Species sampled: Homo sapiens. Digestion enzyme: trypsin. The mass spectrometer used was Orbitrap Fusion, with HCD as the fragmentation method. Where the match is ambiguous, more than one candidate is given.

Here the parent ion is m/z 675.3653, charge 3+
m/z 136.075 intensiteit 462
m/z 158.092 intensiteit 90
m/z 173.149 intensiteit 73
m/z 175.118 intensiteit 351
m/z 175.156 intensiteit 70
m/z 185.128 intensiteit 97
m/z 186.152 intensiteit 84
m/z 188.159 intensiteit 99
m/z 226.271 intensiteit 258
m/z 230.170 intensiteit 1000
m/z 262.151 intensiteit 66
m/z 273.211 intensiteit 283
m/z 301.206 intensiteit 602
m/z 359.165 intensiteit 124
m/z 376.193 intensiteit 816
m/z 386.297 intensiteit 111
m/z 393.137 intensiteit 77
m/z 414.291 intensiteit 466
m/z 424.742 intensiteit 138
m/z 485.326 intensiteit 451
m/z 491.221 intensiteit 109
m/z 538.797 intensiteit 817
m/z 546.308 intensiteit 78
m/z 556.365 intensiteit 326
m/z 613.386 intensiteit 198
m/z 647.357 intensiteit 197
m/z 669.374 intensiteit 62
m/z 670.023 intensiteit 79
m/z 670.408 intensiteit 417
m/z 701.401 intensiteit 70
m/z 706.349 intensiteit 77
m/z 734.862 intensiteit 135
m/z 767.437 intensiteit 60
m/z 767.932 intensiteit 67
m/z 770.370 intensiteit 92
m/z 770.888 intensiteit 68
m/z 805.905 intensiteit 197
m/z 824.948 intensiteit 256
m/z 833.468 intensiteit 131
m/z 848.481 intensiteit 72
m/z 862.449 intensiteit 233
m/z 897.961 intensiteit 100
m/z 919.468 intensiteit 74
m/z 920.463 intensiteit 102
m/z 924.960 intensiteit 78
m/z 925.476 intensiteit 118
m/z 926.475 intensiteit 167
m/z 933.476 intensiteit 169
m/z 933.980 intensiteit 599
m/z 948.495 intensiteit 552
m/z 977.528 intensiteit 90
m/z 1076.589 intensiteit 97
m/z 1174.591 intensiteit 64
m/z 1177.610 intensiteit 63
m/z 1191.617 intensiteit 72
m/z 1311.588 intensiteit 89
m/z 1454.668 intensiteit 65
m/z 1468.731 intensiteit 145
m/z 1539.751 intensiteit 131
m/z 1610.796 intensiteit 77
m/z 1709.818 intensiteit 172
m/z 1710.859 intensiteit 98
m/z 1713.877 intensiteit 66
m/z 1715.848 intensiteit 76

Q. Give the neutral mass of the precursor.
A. Neutral mass = 3 × (m/z − 1.00728) = 2023.074 Da.

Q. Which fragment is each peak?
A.
175.118 → y1 +R
262.151 → y2 +S
376.193 → y3 +N
491.221 → y4 +N[Deamidated]
848.481 → y5 +K[TMT6plex]
424.742 → y5++
977.528 → y6 +E
1076.589 → y7 +V
538.797 → y7++
1191.617 → y8 +D
706.349 → y10++ +GY
1468.731 → y11 +G
734.862 → y11++
1539.751 → y12 +A
1610.796 → y13 +A
805.905 → y13++
862.449 → y14++ +L
301.206 → b1 +[TMT6plex]-A
414.291 → b2 +L
485.326 → b3 +A
556.365 → b4 +A
613.386 → b5 +G
670.408 → b6 +G
833.468 → b7 +Y
948.495 → b8 +D
767.437 → b11++ +VEK[TMT6plex]
824.948 → b12++ +N[Deamidated]
925.476 → b14++ +NS
158.092 → y1-NH3
359.165 → y3-NH3
1174.591 → y8-NH3
273.211 → a1
386.297 → a2
185.128 → LA internal
393.137 → GGYD internal
701.401 → DVEK[TMT6plex] internal
136.075 → imm Y
230.170 → tag ion
767.932 → b11++ M+1

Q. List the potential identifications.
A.
* [TMT6plex]-ALAAGGYDVEK[TMT6plex]N[Deamidated]NSR (99%)

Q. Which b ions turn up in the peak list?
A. b1, b2, b3, b4, b5, b6, b7, b8, b11, b12 and b14.

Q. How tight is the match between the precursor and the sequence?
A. Error 0.0 ppm vs. calculated m/z 675.3653.

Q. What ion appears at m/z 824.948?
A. The ion b12++ gives the peak at m/z 824.948; it corresponds to the first 12 residues (ALAAGGYDVEKN), charge 2+.

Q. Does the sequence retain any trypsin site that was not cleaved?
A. 1 altogether: after K11.